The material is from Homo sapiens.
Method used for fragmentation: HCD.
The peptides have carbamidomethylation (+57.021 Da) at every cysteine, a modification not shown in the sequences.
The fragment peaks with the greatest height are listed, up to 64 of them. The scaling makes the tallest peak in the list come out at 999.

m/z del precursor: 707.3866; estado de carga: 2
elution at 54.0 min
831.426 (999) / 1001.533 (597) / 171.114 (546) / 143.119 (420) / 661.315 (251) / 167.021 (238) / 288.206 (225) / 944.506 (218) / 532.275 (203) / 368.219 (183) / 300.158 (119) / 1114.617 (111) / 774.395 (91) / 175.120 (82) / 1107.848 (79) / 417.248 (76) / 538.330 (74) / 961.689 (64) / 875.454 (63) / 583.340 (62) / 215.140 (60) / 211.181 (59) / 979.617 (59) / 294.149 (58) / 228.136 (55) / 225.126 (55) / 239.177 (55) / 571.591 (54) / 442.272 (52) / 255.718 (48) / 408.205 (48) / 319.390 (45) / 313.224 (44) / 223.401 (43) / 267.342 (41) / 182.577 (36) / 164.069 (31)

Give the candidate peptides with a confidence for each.
- GLELGLGLEDELR	very strong

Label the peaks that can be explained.
m/z 143.119: a2
m/z 171.114: b2
m/z 175.120: y1
m/z 228.136: int GLG
m/z 288.206: y2
m/z 300.158: b3
m/z 417.248: y3
m/z 532.275: y4
m/z 583.340: b6
m/z 661.315: y5
m/z 774.395: y6
m/z 831.426: y7
m/z 944.506: y8
m/z 1001.533: y9
m/z 1114.617: y10

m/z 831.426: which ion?
The signal at m/z 831.426 is annotated y7: the last 7 residues (GLEDELR), charge 1+.

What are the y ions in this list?
y1, y2, y3, y4, y5, y6, y7, y8, y9 and y10.

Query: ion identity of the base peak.
m/z 831.426, ion y7, the last 7 residues (GLEDELR), charge 1+.